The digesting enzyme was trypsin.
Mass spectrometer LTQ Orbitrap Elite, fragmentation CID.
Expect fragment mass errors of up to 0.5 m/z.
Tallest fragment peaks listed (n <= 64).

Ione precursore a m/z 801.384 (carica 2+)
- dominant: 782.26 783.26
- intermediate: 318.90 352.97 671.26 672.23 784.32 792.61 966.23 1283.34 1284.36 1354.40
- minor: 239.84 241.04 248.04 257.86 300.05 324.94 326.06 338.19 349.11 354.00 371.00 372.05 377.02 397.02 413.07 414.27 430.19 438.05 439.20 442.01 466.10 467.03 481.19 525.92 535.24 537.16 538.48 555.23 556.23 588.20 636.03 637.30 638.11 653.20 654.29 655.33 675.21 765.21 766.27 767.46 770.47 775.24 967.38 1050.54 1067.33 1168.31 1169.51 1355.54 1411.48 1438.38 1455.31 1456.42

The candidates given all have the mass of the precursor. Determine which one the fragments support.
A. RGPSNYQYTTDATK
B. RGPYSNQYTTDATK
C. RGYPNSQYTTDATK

It is C, RGYPNSQYTTDATK.

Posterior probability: 0.99
Ions assigned: y2 +TK = 248.04, y3 +A = 318.90, y6 +TTD = 636.03, b3 +RGY = 377.02, b5 +PN = 588.20, b6 +S = 675.21, b8 +QY = 966.23, b9 +T = 1067.33, b10 +T = 1168.31, b11 +D = 1283.34, b12 +A = 1354.40, b13 +T = 1455.31, b13-NH3 = 1438.38, a3 = 349.11, a7 = 775.24, b8 M+1 = 967.38, b10 M+1 = 1169.51, b11 M+1 = 1284.36, b12 M+1 = 1355.54, b13 M+1 = 1456.42